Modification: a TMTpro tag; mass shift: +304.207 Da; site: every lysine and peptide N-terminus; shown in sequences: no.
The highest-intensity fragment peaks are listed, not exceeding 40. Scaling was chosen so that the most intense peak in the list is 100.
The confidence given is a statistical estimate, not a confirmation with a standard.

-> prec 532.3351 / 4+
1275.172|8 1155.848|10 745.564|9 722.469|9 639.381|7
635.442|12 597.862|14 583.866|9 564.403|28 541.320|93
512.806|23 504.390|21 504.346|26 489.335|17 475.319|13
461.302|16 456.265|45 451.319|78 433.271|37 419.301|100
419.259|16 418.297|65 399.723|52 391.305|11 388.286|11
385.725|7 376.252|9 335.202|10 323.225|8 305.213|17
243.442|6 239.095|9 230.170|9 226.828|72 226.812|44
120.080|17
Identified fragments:
451.319	y(1)
564.403	y(2)
635.442	y(3)
722.469	y(4)
418.297	b(1)
335.202	b(3)(2+)
399.723	b(4)(2+)
456.265	b(5)(2+)
512.806	b(6)(2+)
541.320	b(7)(2+)
597.862	b(8)(2+)
305.213	cleaved tag
Likeliest peptide: IHNELIGLPLSALK (firm, 99%)
PTMs: only the fixed ones | Monoisotopic mass: 2125.3120 Da | Explained intensity: 48% | Backbone bonds with an ion: 11 of 13 | Order taken from the database: H2-N3, P9-L10

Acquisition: Protein digestion was performed with trypsin. The spectra were recorded on Orbitrap Fusion Lumos.